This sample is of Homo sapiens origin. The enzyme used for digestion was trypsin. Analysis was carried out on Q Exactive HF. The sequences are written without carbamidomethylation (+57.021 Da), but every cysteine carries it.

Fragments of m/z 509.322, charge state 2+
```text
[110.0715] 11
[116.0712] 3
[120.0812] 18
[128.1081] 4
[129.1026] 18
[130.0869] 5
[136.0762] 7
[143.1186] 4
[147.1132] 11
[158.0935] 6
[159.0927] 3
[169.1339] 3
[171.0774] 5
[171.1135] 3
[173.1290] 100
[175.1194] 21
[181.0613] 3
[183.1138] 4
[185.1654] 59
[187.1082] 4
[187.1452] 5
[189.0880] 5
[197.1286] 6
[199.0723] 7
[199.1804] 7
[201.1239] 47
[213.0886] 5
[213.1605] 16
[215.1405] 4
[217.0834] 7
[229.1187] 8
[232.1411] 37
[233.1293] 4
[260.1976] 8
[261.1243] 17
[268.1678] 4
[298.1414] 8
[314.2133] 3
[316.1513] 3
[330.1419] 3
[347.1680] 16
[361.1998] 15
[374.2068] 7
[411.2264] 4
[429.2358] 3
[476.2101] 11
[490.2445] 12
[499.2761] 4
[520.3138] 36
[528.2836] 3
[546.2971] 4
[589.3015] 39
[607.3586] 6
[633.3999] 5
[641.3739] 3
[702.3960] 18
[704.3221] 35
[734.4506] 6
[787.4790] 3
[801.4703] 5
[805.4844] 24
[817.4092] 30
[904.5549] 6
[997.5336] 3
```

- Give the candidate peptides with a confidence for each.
  IVATLPYIK - very high

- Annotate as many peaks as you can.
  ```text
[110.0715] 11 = unknown
[116.0712] 3 = unknown
[120.0812] 18 = unknown
[128.1081] 4 = unknown
[129.1026] 18 = y1-H2O
[130.0869] 5 = y1-NH3
[136.0762] 7 = immonium Y
[143.1186] 4 = unknown
[147.1132] 11 = y1
[158.0935] 6 = unknown
[159.0927] 3 = unknown
[169.1339] 3 = unknown
[171.0774] 5 = unknown
[171.1135] 3 = unknown
[173.1290] 100 = unknown
[175.1194] 21 = unknown
[181.0613] 3 = unknown
[183.1138] 4 = unknown
[185.1654] 59 = a2
[187.1082] 4 = unknown
[187.1452] 5 = unknown
[189.0880] 5 = unknown
[197.1286] 6 = unknown
[199.0723] 7 = unknown
[199.1804] 7 = unknown
[201.1239] 47 = unknown
[213.0886] 5 = unknown
[213.1605] 16 = b2
[215.1405] 4 = unknown
[217.0834] 7 = unknown
[229.1187] 8 = unknown
[232.1411] 37 = unknown
[233.1293] 4 = unknown
[260.1976] 8 = y2
[261.1243] 17 = unknown
[268.1678] 4 = unknown
[298.1414] 8 = unknown
[314.2133] 3 = unknown
[316.1513] 3 = unknown
[330.1419] 3 = unknown
[347.1680] 16 = unknown
[361.1998] 15 = unknown
[374.2068] 7 = int(LPY)
[411.2264] 4 = unknown
[429.2358] 3 = unknown
[476.2101] 11 = unknown
[490.2445] 12 = unknown
[499.2761] 4 = unknown
[520.3138] 36 = y4
[528.2836] 3 = unknown
[546.2971] 4 = unknown
[589.3015] 39 = unknown
[607.3586] 6 = unknown
[633.3999] 5 = y5
[641.3739] 3 = unknown
[702.3960] 18 = unknown
[704.3221] 35 = unknown
[734.4506] 6 = y6
[787.4790] 3 = y7-H2O
[801.4703] 5 = unknown
[805.4844] 24 = y7
[817.4092] 30 = unknown
[904.5549] 6 = y8
[997.5336] 3 = unknown
```

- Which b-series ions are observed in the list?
  b2.

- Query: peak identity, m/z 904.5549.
  That peak, m/z 904.5549, is y8: the last 8 residues (VATLPYIK), charge 1+.

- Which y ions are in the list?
  y1, y2, y4, y5, y6, y7 and y8.

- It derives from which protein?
  DNA-directed RNA polymerase II subunit RPB2 (POLR2B, P30876), residues 256 to 264.